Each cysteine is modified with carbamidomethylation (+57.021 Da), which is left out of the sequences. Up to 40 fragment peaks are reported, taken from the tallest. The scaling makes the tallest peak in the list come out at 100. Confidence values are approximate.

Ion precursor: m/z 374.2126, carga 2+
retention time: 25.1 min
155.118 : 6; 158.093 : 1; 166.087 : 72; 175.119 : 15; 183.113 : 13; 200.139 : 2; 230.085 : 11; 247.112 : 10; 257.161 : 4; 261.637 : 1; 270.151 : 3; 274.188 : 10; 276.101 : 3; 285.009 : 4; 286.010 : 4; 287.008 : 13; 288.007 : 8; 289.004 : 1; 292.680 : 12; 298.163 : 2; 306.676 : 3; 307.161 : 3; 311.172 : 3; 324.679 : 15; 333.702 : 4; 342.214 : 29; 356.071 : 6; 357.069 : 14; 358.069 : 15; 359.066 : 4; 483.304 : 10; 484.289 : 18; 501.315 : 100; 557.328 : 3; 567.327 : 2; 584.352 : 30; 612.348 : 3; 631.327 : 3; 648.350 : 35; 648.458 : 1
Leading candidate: VM[Oxidation]QVVR [firm, 98%]
Elemental formula: C31H58N10O9S
Error: -0.3 ppm
Share of listed intensity explained: 63%
Bonds covered: 4 of 5
Precursor neutral mass: 746.411 Da
Order taken from the database: Q3-V4
Fragment matches: 158.093: y1-NH3, 175.119: y1, 183.113: b2-CH4SO, 247.112: b2, 257.161: y2-NH3, 274.188: y2, 276.101: int M[Oxidation]Q, 292.680: y5-CH4SO 2+, 311.172: b3-CH4SO, 324.679: y5 2+, 342.214: parent-CH4SO 2+, 483.304: y4-H2O, 484.289: y4-NH3, 501.315: y4, 584.352: y5-CH4SO, 631.327: y5-NH3, 648.350: y5

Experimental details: The sample was sourced from Homo sapiens. The proteins underwent trypsin digestion. The spectra were recorded with HCD fragmentation.